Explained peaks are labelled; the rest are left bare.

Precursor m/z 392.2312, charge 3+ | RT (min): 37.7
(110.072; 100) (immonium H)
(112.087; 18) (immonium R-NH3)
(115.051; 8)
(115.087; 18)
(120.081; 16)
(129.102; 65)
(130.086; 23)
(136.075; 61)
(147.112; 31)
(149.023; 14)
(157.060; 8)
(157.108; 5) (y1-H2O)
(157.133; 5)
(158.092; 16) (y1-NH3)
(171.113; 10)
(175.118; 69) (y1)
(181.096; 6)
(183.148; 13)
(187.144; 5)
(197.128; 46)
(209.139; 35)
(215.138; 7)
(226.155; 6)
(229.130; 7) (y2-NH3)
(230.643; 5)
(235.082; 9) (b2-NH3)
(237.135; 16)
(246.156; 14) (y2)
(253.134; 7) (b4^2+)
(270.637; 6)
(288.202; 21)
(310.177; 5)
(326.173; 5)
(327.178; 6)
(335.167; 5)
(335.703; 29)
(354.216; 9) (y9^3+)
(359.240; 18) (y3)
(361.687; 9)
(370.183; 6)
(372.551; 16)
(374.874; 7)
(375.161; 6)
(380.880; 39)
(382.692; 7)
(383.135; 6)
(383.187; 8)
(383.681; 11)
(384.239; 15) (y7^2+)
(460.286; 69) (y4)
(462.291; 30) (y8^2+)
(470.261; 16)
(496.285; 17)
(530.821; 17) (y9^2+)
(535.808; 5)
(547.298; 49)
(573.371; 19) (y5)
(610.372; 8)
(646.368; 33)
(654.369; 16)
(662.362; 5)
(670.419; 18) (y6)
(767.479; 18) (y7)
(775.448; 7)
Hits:
  NHRPPLTLAR, probability 0.99
Modifications: none
Mass error: -1.1 ppm
Matched intensity: 38%
Cleavages seen: 9 of 9
Order not fixed by the main ion series: none

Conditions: The sample was digested using trypsin. Spectrometer: Q Exactive.